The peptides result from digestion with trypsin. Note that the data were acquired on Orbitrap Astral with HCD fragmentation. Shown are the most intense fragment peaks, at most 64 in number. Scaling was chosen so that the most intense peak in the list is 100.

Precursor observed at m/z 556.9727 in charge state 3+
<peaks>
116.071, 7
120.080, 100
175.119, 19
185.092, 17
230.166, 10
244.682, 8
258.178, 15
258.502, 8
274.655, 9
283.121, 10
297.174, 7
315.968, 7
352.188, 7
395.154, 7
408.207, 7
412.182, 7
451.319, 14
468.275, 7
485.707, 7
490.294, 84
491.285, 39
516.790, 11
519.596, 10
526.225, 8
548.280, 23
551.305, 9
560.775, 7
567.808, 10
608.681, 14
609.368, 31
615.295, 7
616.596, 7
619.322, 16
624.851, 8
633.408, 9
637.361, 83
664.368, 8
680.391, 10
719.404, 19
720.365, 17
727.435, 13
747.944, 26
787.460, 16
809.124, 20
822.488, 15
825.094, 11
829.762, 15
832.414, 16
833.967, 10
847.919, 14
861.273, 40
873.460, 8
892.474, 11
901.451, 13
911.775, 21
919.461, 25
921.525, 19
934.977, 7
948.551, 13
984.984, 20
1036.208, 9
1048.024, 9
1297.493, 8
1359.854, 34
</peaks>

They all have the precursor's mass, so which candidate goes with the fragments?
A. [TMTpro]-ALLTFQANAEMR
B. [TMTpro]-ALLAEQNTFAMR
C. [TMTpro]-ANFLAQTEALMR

Option C. Matched b and y ions per candidate: 1 for A, 1 for B and 6 for C.

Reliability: confident
Interpreted peaks:
120.08,imm. F
175.12,y1
490.29,b2
551.31,prec-NH3 3+
609.37,a3
619.32,y5
637.36,b3
720.37,y6
901.45,y8-H2O
919.46,y8